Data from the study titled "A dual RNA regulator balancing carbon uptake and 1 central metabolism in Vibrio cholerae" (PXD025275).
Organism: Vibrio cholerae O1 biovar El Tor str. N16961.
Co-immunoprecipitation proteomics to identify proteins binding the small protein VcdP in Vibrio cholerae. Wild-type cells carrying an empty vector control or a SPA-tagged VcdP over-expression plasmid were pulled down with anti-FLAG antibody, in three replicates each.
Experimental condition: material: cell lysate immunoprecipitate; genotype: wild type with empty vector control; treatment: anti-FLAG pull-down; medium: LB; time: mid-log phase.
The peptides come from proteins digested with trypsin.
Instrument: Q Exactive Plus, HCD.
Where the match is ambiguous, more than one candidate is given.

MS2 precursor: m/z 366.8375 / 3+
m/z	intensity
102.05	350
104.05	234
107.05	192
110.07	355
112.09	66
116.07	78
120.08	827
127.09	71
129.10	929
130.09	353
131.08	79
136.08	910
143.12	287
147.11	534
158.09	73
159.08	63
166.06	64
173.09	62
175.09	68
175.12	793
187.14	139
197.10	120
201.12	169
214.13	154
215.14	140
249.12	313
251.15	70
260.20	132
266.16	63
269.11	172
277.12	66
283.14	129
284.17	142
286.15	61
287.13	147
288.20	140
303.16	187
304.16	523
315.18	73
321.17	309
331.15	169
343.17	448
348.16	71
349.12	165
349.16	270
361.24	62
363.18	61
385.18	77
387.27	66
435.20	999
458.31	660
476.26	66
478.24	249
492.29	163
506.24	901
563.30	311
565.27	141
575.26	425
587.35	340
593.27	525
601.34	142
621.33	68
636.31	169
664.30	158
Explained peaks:
mz,ion
175.12,y1
304.16,y2
435.20,y3
214.13,b2
343.17,b3
506.24,b4
593.27,b5
664.30,b6
158.09,y1-NH3
286.15,y2-H2O
287.13,y2-NH3
197.10,b2-NH3
575.26,b5-H2O
315.18,a3
478.24,a4
565.27,a5
636.31,a6
131.08,int(SA-CO)
159.08,int(SA)
102.05,imm(E)
104.05,imm(M)
112.09,imm(R-NH3)
136.08,imm(Y)
Peptide call: GREYSAMER
Conf.: 0.99
Mods: none | Theoretical neutral mass: 1097.4924 Da | Error: -1.6 ppm | Intensity explained: 47% | Bonds covered: 7 of 8 | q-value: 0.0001 | Species: Vibrio cholerae | Stretches of unproven order: G1-R2